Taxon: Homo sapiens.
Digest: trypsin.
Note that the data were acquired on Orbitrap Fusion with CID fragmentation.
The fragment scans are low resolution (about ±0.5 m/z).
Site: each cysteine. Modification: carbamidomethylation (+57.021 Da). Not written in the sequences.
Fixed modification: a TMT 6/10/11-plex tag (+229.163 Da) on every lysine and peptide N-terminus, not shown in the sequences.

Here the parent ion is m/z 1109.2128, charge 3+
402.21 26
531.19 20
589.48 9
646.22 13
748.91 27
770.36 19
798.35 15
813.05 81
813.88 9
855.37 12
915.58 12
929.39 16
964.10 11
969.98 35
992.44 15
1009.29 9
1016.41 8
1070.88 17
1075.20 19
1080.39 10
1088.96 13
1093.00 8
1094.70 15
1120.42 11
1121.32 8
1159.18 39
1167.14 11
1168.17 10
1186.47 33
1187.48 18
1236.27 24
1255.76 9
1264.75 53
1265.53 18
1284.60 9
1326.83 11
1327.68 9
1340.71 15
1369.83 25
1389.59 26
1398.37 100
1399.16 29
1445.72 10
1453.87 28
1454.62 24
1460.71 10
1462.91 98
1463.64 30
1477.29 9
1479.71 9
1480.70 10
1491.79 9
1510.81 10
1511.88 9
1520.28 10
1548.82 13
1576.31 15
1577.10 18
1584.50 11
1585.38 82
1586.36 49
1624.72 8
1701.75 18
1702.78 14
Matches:
1) GDEGPIGHQGPIGQEGAPGRP[Oxidation]GSP[Oxidation]GLP[Oxidation]GMP[Oxidation]GR | 0.55
2) GDEGPIGHQGPIGQEGAPGRP[Oxidation]GSP[Oxidation]GLPGM[Oxidation]P[Oxidation]GR | 0.10
3) GDEGPIGHQGPIGQEGAPGRP[Oxidation]GSP[Oxidation]GLP[Oxidation]GM[Oxidation]PGR | 0.10
Positional isomers that this scan does not fully resolve.
Measured neutral mass: 3324.617 Da
Fragment matches, taking the likeliest candidate: y29(2+) 1398.37, y30(2+) 1462.91, y17(2+) 813.05, y26(2+) 1264.75, y20(2+) 969.98, y12 1186.47, y30-H2O(2+) 1453.87, y15(2+) 748.91, b2 402.21, y28(2+) 1369.83, y25(2+) 1236.27, b3 531.19, a6 770.36, y22(2+) 1075.20, y12+i 1187.48, b15 1701.75, b20(2+) 1070.88, y9 929.39, b26(2+) 1340.71, b6 798.35, y23-H2O(2+) 1094.70, b31(2+) 1576.31, b8 or b19(2+) 992.44, b15+i 1702.78, y6 646.22, b7 855.37, b17(2+) 915.58, b18(2+) 964.10, b9 1120.42, y15-NH3+i 1480.70, y31(2+) 1520.28, y15-NH3 1479.71, b24(2+) or y26-H2O(2+) 1255.76, b10(2+) 589.48, b25(2+) 1284.60, y17 1624.72, y10 1016.41, b9+i 1121.32